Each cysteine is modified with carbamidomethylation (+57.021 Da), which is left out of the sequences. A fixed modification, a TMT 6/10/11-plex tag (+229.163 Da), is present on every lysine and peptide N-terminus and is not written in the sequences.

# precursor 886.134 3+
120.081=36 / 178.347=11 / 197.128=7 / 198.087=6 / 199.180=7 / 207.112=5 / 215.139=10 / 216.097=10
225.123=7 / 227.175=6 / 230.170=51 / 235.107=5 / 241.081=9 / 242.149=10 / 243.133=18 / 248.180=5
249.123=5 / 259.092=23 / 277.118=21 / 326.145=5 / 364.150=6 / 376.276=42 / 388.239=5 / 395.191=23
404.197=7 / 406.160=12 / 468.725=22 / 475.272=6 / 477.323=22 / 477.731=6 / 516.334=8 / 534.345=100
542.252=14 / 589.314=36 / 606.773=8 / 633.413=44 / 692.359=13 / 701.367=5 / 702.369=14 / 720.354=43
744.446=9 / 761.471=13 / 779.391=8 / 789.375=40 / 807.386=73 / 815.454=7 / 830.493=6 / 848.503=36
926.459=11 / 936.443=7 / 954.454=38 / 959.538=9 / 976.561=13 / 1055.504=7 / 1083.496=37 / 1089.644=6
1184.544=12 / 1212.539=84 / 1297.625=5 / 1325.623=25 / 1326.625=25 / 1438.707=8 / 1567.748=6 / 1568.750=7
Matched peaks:
120.081 imm F
198.087 int(QS-H2O)
199.180 int(LL-CO)
207.112 int(SF-CO)
215.139 int(EL-CO)
216.097 int(QS)
225.123 int(EL-H2O)
227.175 int(LL)
230.170 intact tag
235.107 int(SF)
241.081 int(EE-H2O)
242.149 int(LQ)
243.133 int(EL)
249.123 int(FE-CO)
259.092 int(EE)
277.118 int(FE)
364.150 int(SFE)
376.276 y1
388.239 b2
406.160 int(FEE)
475.272 b3
477.323 y2
516.334 y3-H2O
534.345 y3
589.314 b4
633.413 y4
692.359 a5
720.354 b5
744.446 y5-NH3
761.471 y5
779.391 a6
789.375 b6-H2O
807.386 b6
830.493 y6-H2O
848.503 y6
926.459 a7
936.443 b7-H2O
954.454 b7
959.538 y7-NH3
976.561 y7
1055.504 a8
1083.496 b8
1089.644 y8
1184.544 a9
1212.539 b9
1297.625 a10
1325.623 b10
1326.625 b10 iso1
1438.707 b11
1567.748 b12
1568.750 b12 iso1
Interpretation: GTSNMSFEELLELQSQVGTK
Probability: 99%
Chemical formula: C109[13C]8H192N26[15N]2O39S; Intensity explained: 89%; Order taken from the database: G1-T2

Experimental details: Species listed for the study: Homo sapiens and Mus musculus. The sample: material: patient-derived xenograft tumor; clinical group: ER-positive breast cancer; fraction: 04. Digestion of the proteins employed trypsin. Setup: LTQ Orbitrap, HCD.